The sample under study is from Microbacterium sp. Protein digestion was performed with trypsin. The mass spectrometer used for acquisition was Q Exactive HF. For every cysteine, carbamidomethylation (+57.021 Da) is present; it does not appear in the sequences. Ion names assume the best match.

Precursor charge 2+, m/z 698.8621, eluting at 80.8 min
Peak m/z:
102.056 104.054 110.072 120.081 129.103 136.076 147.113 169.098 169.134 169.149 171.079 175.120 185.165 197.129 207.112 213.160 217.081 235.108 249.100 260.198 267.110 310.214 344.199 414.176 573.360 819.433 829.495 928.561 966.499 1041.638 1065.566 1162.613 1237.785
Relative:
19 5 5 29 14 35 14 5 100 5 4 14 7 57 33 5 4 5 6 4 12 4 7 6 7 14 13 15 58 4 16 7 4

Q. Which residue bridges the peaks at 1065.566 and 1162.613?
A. It works out to 97.047, which fits proline (P) (residue mass 97.053).

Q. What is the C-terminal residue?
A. Residue: lysine (K).

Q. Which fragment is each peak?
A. y1 at 147.11, y2 at 260.20, y5 at 573.36, y7 at 819.43, y8 at 966.50, y9 at 1065.57, y10 at 1162.61, b2 at 235.11, y1-H2O at 129.10, a2 at 207.11, int. AP at 169.10, int. PV-CO at 169.13, int. PV at 197.13, int. PVF at 344.20, E immonium at 102.06, M immonium at 104.05, F immonium at 120.08, Y immonium at 136.08

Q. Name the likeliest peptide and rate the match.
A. YAPVFMDEALIK (0.99)